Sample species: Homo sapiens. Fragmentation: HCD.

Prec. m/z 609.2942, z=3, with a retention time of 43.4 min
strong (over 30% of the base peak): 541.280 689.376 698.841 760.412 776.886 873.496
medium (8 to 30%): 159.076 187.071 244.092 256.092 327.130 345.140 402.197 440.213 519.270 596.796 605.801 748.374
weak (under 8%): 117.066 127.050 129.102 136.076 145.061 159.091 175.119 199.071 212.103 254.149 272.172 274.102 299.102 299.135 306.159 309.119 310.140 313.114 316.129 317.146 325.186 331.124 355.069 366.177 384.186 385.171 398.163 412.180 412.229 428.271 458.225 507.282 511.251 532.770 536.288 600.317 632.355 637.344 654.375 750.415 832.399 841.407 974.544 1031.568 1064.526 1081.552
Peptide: GSEGVWEPGSWPERPR, probability 0.99
Modified residues: none; Chemical formula: C81H116N24O25; Calculated monoisotopic mass: 1824.8543 Da; Explained intensity: 49%; From protein: Endothelial zinc finger protein induced by tumor necrosis factor alpha (ZNF71, Q9NQZ8); Position in protein: 34-49; Species: Homo sapiens; Order not fixed by the main ion series: G1-S2, P8-E13
Peak assignments:
117.066 → a2
127.050 → b2-H2O
145.061 → b2
159.076 → internal-EG-CO
159.091 → imm. W
175.119 → y1
187.071 → internal-EG
256.092 → b3-H2O
272.172 → y2
274.102 → b3
313.114 → b4-H2O
316.129 → internal-WE
331.124 → b4
412.180 → b5-H2O
428.271 → y3
532.770 → y9-NH3++
541.280 → y9++
596.796 → y10-H2O++
605.801 → y10++
637.344 → y5-NH3
698.841 → y11++
748.374 → y12++
776.886 → y13++
832.399 → y14-H2O++
841.407 → y14++
1064.526 → y9-NH3
1081.552 → y9